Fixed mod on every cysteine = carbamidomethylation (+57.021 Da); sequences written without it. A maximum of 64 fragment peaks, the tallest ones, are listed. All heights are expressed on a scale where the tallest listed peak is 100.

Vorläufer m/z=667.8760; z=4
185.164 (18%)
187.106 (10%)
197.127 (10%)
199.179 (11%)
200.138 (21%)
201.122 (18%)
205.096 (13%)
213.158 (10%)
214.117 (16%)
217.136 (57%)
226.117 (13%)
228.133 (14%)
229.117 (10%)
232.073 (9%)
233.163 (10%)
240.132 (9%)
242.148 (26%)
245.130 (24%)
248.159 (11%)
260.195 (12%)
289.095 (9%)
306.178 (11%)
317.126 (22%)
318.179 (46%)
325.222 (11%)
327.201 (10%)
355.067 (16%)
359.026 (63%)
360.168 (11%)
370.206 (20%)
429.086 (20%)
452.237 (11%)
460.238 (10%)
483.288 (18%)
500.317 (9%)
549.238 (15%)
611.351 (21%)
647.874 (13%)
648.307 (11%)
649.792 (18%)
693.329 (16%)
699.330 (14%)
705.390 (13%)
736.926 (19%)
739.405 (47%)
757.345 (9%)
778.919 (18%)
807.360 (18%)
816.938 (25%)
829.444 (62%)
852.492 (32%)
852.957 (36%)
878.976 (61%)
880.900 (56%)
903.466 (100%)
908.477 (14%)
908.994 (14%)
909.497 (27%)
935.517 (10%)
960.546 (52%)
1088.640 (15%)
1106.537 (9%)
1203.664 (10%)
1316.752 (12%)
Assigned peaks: 242.15 -> b5^2, 260.20 -> y2, 289.10 -> ACG internal, 306.18 -> b6^2, 317.13 -> CGV internal, 325.22 -> b3, 327.20 -> KPT internal, 370.21 -> b7^2, 483.29 -> b5, 611.35 -> b6, 736.93 -> y13^2, 739.41 -> b7, 816.94 -> y14^2, 852.49 -> b8, 908.99 -> y16^2, 909.50 -> y16^2 iso1, 960.55 -> y8, 1088.64 -> y9, 1203.66 -> y10, 1316.75 -> y11
Top candidate: KPVSAQQLLACGVLDKPTFNQLIK (99%)
Elemental formula: C120H202N32O34S | Calculated monoisotopic mass: 2667.4782 Da | Mass error: -1.2 ppm | Share of listed intensity explained: 30% | Species: Sparus aurata | Neutral mass: 2667.475 Da | Order not fixed by the main ion series: K1-V3, S4-A5, L9-A10, G12-V13, P17-L22, I23-K24

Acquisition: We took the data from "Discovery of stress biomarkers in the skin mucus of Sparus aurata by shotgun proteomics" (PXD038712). Taxon: Sparus aurata. Sample conditions: material: skin mucus; treatment: repeated net-handling. The proteins had been digested by trypsin. MS used: Q Exactive.